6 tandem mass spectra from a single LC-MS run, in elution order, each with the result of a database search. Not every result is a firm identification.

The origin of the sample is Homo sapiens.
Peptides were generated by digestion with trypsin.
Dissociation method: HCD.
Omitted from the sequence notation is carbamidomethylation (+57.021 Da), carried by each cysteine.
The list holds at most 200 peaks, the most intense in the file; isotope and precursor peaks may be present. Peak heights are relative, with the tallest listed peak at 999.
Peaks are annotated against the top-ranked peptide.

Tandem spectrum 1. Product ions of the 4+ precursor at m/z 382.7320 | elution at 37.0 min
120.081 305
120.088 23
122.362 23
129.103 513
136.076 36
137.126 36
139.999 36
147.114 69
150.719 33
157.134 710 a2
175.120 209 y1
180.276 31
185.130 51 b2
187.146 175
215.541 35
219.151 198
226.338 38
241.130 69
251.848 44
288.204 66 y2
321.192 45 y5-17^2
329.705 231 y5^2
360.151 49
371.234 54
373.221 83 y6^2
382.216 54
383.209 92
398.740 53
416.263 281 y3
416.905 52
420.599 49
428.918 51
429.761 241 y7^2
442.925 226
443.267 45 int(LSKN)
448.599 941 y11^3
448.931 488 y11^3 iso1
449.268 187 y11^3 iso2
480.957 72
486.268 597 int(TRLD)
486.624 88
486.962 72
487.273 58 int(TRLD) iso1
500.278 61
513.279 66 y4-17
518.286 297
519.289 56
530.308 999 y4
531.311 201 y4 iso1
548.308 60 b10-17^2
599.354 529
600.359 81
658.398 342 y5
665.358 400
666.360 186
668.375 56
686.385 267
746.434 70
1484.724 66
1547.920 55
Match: ALTRLDLSKNQIR (prob. 0.99)
PTMs: none | Precursor mass error: +6.3 ppm | Share of listed intensity explained: 56%

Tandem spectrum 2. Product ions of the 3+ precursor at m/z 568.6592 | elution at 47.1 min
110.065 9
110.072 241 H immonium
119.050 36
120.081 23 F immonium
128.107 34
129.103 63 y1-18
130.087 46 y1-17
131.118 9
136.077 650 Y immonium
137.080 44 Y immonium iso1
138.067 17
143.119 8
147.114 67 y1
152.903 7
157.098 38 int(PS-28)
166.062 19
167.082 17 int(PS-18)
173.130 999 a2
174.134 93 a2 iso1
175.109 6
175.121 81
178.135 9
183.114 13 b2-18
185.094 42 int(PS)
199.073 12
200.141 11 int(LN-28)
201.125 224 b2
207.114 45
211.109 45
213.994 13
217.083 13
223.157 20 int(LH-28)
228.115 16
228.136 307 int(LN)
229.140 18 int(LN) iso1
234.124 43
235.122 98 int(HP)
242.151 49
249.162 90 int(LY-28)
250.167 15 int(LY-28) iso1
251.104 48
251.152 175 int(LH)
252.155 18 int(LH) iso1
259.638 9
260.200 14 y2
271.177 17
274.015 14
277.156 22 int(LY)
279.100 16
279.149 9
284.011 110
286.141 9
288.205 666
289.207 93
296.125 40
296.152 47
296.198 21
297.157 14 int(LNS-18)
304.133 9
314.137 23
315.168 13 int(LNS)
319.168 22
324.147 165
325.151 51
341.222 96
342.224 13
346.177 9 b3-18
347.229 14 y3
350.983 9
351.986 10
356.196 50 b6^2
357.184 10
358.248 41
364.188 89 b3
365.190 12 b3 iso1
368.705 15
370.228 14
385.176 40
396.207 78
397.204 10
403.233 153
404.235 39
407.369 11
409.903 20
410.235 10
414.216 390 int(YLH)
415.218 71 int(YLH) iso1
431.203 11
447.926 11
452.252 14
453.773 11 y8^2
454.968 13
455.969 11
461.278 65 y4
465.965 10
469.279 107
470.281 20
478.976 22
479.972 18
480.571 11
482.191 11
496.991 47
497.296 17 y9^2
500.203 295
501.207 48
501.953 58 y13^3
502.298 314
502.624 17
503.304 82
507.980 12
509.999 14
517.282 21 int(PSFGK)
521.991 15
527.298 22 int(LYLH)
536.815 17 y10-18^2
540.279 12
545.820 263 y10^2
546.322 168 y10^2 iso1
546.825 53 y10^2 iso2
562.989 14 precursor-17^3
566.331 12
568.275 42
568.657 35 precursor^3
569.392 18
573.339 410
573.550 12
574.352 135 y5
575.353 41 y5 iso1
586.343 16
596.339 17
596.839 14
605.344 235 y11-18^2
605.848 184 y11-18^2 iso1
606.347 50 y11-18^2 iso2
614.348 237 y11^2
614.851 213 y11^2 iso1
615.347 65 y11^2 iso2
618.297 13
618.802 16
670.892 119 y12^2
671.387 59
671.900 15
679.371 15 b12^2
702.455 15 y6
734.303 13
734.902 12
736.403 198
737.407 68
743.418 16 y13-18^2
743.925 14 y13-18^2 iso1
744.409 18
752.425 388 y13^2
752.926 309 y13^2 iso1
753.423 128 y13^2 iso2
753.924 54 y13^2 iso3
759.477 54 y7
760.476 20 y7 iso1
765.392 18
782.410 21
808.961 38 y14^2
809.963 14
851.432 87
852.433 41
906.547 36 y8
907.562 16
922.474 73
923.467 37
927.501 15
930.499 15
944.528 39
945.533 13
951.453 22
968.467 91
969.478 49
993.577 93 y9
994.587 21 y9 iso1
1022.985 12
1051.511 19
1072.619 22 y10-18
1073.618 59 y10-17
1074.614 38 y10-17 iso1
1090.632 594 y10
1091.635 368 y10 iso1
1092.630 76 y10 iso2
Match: SLYLHPSFGKLNSLK (prob. 0.99)
PTMs: none | Precursor mass error: +8.9 ppm | Share of listed intensity explained: 62%

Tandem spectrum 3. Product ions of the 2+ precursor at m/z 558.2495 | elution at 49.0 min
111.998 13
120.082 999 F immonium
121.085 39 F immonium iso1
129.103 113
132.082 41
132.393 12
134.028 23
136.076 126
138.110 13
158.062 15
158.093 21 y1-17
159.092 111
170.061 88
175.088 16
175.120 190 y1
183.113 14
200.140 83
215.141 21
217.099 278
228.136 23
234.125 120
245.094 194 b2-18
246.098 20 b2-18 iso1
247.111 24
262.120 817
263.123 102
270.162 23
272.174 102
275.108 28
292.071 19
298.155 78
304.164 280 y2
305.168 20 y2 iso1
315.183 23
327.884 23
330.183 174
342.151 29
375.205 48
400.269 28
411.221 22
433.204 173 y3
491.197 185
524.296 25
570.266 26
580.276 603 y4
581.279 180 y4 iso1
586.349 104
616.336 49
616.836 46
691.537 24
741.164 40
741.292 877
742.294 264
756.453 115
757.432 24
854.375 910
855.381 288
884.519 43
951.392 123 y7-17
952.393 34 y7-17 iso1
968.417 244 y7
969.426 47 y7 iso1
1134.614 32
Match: FN(deam)LCFEER (prob. 0.75); or FNLCFEER selected as M+1 (prob. 0.25)
Either deamidation, or the instrument picked a heavier isotope.

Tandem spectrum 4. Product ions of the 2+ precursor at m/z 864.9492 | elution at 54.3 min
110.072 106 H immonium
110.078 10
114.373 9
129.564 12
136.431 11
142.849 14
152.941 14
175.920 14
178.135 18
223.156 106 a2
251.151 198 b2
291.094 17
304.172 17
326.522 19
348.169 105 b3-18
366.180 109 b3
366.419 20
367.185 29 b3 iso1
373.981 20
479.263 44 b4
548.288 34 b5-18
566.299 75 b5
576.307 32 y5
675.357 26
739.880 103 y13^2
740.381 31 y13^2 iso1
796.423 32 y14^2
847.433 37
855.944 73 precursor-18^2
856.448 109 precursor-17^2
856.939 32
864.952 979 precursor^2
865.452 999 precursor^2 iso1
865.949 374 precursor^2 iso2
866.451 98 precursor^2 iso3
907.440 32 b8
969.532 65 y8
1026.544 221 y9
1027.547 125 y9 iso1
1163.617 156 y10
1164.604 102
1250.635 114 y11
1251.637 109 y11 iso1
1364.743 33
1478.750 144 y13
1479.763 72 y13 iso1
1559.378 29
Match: HLDLSHGFVFSLNSR (prob. 0.99)
PTMs: none | Precursor mass error: +5.5 ppm | Share of listed intensity explained: 91%

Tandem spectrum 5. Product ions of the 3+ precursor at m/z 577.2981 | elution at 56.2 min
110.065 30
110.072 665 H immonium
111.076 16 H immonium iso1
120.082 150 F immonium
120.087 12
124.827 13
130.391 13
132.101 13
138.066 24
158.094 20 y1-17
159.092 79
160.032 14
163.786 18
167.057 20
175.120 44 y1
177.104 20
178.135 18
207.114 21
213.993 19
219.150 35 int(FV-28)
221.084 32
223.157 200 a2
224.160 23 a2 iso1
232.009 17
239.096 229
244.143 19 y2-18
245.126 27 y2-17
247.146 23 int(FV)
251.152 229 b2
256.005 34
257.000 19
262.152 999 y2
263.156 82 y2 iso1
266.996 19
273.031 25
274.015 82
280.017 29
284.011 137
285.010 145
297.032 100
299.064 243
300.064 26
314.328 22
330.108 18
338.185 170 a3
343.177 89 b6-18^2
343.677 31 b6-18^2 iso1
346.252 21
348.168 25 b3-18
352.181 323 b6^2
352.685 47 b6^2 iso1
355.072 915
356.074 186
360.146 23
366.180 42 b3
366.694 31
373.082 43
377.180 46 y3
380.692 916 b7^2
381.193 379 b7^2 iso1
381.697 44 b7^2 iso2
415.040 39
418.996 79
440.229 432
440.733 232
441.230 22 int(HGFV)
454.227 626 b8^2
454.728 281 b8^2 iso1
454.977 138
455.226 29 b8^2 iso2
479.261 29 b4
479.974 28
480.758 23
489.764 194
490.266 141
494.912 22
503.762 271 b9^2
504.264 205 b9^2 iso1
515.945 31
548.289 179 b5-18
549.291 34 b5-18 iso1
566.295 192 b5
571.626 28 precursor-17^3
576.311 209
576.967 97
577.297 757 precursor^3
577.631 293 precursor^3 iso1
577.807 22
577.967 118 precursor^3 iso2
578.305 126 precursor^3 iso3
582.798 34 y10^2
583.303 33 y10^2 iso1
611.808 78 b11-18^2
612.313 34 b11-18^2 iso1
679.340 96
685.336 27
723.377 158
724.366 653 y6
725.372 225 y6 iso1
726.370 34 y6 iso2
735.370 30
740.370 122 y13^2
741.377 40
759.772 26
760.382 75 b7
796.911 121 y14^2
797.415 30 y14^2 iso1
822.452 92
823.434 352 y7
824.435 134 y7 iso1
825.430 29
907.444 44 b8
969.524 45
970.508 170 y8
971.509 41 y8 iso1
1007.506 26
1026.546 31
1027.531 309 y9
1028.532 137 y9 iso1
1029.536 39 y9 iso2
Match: HLDLSHGFVFSLN(deam)SR (prob. 0.99)
PTMs: deamidation on N13 | Precursor mass error: +8.1 ppm | Share of listed intensity explained: 68%

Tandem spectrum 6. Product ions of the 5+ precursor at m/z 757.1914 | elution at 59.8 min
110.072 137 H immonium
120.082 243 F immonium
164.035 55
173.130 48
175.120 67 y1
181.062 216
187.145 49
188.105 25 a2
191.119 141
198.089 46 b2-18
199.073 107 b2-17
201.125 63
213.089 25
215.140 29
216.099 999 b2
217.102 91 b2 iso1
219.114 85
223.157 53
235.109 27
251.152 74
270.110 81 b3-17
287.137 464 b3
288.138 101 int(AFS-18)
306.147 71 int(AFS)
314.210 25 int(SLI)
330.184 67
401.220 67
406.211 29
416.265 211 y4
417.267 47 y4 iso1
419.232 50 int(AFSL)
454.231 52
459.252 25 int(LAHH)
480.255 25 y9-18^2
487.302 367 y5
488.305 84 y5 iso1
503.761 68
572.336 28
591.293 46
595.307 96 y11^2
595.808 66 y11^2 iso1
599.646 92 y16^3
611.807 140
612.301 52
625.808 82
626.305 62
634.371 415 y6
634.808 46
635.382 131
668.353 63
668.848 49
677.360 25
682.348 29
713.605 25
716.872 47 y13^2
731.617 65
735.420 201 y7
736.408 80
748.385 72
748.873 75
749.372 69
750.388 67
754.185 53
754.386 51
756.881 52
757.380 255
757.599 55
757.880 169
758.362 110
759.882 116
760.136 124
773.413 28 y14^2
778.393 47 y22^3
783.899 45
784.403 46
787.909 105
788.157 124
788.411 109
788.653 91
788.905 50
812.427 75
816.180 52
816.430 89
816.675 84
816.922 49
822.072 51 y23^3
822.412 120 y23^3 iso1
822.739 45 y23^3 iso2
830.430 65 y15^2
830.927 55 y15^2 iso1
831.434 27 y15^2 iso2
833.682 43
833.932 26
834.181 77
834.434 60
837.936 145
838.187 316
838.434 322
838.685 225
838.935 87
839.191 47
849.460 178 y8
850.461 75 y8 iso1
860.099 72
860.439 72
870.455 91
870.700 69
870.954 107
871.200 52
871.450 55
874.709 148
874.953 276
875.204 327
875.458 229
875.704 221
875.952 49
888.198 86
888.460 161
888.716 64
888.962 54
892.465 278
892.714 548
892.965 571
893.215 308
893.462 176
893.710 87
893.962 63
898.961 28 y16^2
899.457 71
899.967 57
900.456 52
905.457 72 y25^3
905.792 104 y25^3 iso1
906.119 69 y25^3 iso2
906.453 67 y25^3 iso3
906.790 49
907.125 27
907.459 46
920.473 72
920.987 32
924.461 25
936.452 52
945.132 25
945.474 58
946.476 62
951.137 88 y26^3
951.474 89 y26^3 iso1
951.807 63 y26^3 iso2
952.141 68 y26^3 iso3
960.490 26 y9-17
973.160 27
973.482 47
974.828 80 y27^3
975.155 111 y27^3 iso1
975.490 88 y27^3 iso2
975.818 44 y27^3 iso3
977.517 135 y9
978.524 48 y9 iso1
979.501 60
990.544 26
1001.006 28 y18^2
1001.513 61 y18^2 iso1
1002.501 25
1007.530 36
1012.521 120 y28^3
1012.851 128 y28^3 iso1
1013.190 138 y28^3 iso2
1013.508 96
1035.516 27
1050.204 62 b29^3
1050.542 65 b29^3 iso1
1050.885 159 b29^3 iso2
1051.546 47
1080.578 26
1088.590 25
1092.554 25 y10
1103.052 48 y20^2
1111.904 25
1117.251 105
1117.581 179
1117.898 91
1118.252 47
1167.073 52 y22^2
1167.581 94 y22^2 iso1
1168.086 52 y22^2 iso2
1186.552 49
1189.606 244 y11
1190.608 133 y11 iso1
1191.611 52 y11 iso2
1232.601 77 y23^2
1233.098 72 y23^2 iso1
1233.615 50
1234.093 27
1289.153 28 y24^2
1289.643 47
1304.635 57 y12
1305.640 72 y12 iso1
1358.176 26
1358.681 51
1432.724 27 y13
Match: SQAFSLILAHHIMGAGFGFHNIKDPDQNTFAGLAR (prob. 0.99)
PTMs: none | Precursor mass error: +6.8 ppm | Share of listed intensity explained: 40%